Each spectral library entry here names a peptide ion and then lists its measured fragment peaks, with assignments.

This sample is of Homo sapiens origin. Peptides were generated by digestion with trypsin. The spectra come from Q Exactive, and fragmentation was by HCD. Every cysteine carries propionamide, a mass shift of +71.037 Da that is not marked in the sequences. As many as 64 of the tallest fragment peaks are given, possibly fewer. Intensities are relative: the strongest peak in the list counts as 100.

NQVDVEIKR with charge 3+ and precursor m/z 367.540
120.081 [29]
122.055 [28]
129.103 [22]
132.077 [9]
133.086 [7]
143.118 [10]
147.113 [7]
155.118 [11]
173.070 [7]
175.119 [53] y1+
178.131 [9]
186.088 [8]
187.108 [30]
193.967 [9]
195.088 [7]
208.652 [24] y3++
211.977 [64]
213.066 [8]
215.103 [11]
215.562 [9]
238.119 [10]
243.109 [10] b2+
243.175 [33]
250.028 [13]
251.081 [63]
254.888 [10]
263.103 [24]
264.169 [30] y4-H2O++
268.039 [100]
270.156 [8]
273.174 [7] y4++
303.214 [9] y2+
308.136 [10]
320.936 [9]
322.708 [28] y5++
324.201 [43]
336.510 [10]
336.648 [12]
338.805 [44]
340.821 [24]
355.861 [10]
380.221 [66] y6++
416.299 [12] y3+
421.701 [14]
473.249 [9]
478.103 [36]
478.208 [32]
484.781 [8] y8-H2O++
485.730 [9]
501.157 [9]
504.277 [26]
545.342 [44] y4+
615.267 [24]
644.408 [11] y5+
672.291 [35]
759.436 [8] y6+
Posterior probability: 0.99